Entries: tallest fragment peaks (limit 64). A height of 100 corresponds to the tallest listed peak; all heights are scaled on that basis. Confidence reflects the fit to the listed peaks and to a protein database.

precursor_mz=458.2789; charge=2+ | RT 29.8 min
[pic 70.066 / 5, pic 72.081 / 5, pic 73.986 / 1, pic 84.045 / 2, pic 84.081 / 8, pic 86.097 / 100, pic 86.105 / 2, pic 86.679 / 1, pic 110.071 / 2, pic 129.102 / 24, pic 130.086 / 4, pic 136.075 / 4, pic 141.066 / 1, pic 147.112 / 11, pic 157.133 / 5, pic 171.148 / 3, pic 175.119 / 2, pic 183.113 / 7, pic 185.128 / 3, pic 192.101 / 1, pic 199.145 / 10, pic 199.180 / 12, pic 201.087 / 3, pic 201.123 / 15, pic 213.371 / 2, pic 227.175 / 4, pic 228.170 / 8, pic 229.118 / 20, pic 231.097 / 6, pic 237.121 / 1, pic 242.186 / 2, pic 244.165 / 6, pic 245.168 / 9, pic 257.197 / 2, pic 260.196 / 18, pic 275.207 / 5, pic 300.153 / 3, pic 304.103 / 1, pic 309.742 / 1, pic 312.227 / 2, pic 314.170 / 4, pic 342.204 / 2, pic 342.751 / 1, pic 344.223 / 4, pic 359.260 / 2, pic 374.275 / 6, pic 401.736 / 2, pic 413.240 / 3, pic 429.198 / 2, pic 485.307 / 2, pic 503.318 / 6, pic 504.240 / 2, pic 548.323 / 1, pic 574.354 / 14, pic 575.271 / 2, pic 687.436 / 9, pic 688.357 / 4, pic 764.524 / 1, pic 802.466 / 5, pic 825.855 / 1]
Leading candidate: LDLAEVKK [0.99]
Mods: none
Chemical formula: C41H74N10O13
Precursor error: -0.5 ppm
Cleavages seen: 7 of 7
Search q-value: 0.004
Cleavage: one end was not made by the enzyme
Residues the ladder does not order: none
Annotated peaks: [(72.08, "immonium V"), (84.05, "immonium E-H2O"), (84.08, "immonium K-NH3"), (86.10, "immonium L/I"), (129.10, "y(1)-H2O"), (130.09, "y(1)-NH3"), (147.11, "y(1)"), (157.13, "internal-LA-CO"), (185.13, "internal-LA"), (201.09, "internal-AE"), (201.12, "a(2)"), (228.17, "internal-VK"), (229.12, "b(2)"), (257.20, "y(2)-H2O"), (275.21, "y(2)"), (300.15, "internal-DLA"), (314.17, "internal-LAE"), (342.20, "b(3)"), (344.22, "y(6) 2+"), (374.28, "y(3)"), (401.74, "y(7) 2+"), (413.24, "b(4)"), (429.20, "internal-DLAE"), (485.31, "y(4)-H2O"), (503.32, "y(4)"), (574.35, "y(5)"), (687.44, "y(6)"), (802.47, "y(7)")]

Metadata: The material is from Maribacter sp. MAR_2009_72. Experimental condition: strain: MAR_2009_72 (DSM 29384); material: cells; medium: HaHa_100V with 0.3 g/L casamino acids; treatment: galactose; dose: 2 g/L; time: harvest at OD600 0.25. Cleavage enzyme: trypsin. How were the spectra acquired? On Q Exactive HF, using HCD.